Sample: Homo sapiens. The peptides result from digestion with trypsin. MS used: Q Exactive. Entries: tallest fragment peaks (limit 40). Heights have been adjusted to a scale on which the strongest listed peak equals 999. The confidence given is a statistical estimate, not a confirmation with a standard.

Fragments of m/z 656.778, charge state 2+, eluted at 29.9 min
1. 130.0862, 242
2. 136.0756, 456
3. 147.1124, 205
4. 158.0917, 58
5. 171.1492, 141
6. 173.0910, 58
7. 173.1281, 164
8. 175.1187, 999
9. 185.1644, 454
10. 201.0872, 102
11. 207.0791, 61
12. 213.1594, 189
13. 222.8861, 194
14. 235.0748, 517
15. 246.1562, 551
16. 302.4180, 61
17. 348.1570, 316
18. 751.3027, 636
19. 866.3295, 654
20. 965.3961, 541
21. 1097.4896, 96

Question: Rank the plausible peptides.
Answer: M(ox)SLVN(deam)SRC(cam)Q(deam)EA
Match confidence: strong, 90%

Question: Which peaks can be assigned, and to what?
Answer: 185.16 is LV-CO internal, 201.09 is y2-H2O, 207.08 is a2, 213.16 is LV internal, 235.07 is b2, 348.16 is b3, 751.30 is y6, 866.33 is y7, 965.40 is y8

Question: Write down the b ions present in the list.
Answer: b2 and b3.

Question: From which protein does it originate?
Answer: Cystatin-S (CST4, P01036), residues 131 to 141; number of other genes with the same peptide: 1.

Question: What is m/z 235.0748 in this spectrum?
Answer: m/z 235.0748 is b2: the first 2 residues (MS), charge 1+.

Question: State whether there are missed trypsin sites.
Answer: 1, after R7.